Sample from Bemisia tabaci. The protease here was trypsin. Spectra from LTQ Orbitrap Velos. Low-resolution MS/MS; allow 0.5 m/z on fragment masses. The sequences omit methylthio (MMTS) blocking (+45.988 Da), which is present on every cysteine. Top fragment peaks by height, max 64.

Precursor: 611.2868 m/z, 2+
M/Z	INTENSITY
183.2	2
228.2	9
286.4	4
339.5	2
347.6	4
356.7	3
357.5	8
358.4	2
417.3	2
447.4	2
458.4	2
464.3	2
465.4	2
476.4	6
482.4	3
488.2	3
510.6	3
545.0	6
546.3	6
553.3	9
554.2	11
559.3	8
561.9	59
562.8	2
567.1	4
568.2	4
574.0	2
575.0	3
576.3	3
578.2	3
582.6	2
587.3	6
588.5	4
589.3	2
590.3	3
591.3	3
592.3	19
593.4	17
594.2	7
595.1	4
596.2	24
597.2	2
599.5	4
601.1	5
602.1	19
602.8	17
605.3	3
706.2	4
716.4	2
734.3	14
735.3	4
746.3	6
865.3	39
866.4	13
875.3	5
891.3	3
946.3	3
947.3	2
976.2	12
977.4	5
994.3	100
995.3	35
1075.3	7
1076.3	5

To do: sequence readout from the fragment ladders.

Precursor m/z = 611.2868, charge = 2+, neutral mass = 1220.559 Da.

With water plus a proton (19.018) as the starting point, the y ladder from the C-terminus reads:
y(n) 605.3: +586.3 = a gap (residues unknown)
y(n) 734.3: +129.0 = E
y(n) 865.3: +131.0 = M
y(n) 994.3: +129.0 = E
MH+ - last y ion: 227.3 = a gap (could be A + R, or K/Q + V, or L/I + N, in either order)

From a start of one proton (1.007), the b ions read from the N-terminal end:
b2 228.2: +227.2 = a gap (could be A + R, or K/Q + V, or L/I + N, in either order)
b4 488.2: +260.0 = a gap (could be E + M, or F + L/I, or L/I + M(+15.99), or P + Y, in either order)
b6 746.3: +258.1 = tentatively E + E
b7 875.3: +129.0 = E
b8 946.3: +71.0 = A
b9 1075.3: +129.0 = E
From the final b ion to the whole peptide (MH+ minus water): 128.3 = K/Q

b 746.3 plus y 605.3 differs from the neutral mass plus two protons by 129.0 = E

Reading, N- to C-terminus: (227.2 Da)EMEEEAE(K/Q) (unresolved stretches are given as masses).

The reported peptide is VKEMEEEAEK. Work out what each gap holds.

VK weighs 227.163, for the gap of 227.2.
Its calculated mass is 1220.559 Da, and the precursor gives 1220.559.

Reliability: 0.99
Identified fragments: 228.2: b2; 488.2: b4; 561.9: y9 2+; 587.3: y5-H2O; 602.1: parent-H2O 2+; 605.3: y5; 716.4: y6-H2O; 734.3: y6; 735.3: y6 isotope; 746.3: b6; 865.3: y7; 866.4: y7 isotope; 875.3: b7; 946.3: b8; 976.2: y8-H2O; 994.3: y8; 995.3: y8 isotope; 1075.3: b9; 1076.3: b9 isotope